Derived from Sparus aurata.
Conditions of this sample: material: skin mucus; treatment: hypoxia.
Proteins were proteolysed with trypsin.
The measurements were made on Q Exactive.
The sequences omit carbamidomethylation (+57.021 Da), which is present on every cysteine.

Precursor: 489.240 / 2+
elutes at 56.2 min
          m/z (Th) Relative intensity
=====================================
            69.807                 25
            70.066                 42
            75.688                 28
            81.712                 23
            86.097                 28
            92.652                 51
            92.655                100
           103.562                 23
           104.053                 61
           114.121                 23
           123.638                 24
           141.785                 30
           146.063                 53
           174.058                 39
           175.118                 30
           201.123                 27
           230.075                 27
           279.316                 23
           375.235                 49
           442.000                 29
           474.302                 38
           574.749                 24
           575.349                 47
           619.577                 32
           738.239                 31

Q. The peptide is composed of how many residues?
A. The peptide has 8 residues.

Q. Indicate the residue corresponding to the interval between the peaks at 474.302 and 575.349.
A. The gap comes to 101.047. The residue that fits is threonine (T), residue mass 101.048.

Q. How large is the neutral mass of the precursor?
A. That works out to 976.465 Da: (m/z − 1.00728) × 2.

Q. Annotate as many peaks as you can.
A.
- y1 +R, 175.118
- y3 +TV, 375.235
- y4 +V, 474.302
- y5 +T, 575.349
- b1 +[Acetyl]-M, 174.058
- a1, 146.063
- Imm-M, 104.053

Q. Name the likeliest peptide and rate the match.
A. [Acetyl]-MNDTVTVR (0.99)

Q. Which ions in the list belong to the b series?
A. b1.

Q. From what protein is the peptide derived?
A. 40S ribosomal protein S24 (RPS24, A0A671XUQ3), residues 1 to 8.